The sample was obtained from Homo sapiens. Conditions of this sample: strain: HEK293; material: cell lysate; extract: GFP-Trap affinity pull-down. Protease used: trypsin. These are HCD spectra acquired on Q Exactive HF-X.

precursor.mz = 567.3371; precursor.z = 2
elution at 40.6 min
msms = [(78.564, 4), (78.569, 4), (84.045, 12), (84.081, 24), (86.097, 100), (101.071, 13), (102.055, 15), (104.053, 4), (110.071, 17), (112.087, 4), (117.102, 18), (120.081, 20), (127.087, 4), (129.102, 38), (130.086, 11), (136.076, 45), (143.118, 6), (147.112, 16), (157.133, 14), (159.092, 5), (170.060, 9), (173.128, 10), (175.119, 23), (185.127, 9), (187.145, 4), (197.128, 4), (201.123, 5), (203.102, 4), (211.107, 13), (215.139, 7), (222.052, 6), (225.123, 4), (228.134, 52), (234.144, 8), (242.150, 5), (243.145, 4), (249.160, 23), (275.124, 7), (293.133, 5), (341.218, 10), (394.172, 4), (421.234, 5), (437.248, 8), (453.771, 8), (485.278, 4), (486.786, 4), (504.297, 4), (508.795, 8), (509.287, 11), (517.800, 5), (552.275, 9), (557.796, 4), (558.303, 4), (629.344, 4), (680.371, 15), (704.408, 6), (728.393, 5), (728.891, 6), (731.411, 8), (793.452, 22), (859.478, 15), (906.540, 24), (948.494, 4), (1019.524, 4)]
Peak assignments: 175.12 (y1 +R), 437.25 (y3 +YV), 552.28 (y4 +D), 680.37 (y5 +K), 793.45 (y6 +L), 906.54 (y7 +I), 453.77 (y7^2), 517.80 (y8^2 +Q), 228.13 (b2 +VQ), 341.22 (b3 +I), 508.80 (y8-18^2), 509.29 (y8-17^2), 211.11 (b2-17), 242.15 (int. QI), 84.05 (Q-17 immonium), 84.08 (K-17 immonium), 86.10 (L/I immonium), 101.07 (Q immonium), 112.09 (R-17 immonium), 136.08 (Y immonium)
Candidate: VQILKDYVR
Posterior probability: 0.99
Modifications: none; Precursor error: -0.7 ppm; Species: Homo sapiens